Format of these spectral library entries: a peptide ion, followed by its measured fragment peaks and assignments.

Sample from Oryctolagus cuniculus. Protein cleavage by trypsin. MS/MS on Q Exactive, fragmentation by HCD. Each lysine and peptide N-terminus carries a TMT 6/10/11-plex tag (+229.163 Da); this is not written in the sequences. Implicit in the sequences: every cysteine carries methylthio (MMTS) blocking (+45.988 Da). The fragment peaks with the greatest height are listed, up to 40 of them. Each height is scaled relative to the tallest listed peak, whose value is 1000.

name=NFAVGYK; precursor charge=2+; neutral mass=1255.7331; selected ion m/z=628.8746
Product m/z,INTENSITY,annotation
110.071,45,
120.081,50,imm(F)
153.102,36,
173.150,44,
175.156,75,
186.153,63,
188.160,152,
230.170,951,tag ion
247.197,44,
273.212,51,
316.218,240,a1
344.213,1000,b1
376.275,165,y1
415.286,330,
443.281,381,
463.286,164,a2
486.322,34,
491.280,224,b2
512.302,63,
529.330,192,
534.322,50,a3
539.337,70,y2
540.295,33,
557.324,466,
562.318,324,b3
596.361,264,y3
611.370,59,
633.388,31,a4
656.862,27,
661.387,135,b4
695.430,142,y4
716.954,30,
718.406,82,b5
766.465,111,y5
790.187,33,
881.474,32,b6
913.534,60,y6
1027.581,34,
1098.610,64,
1099.612,199,
Confidence: 99%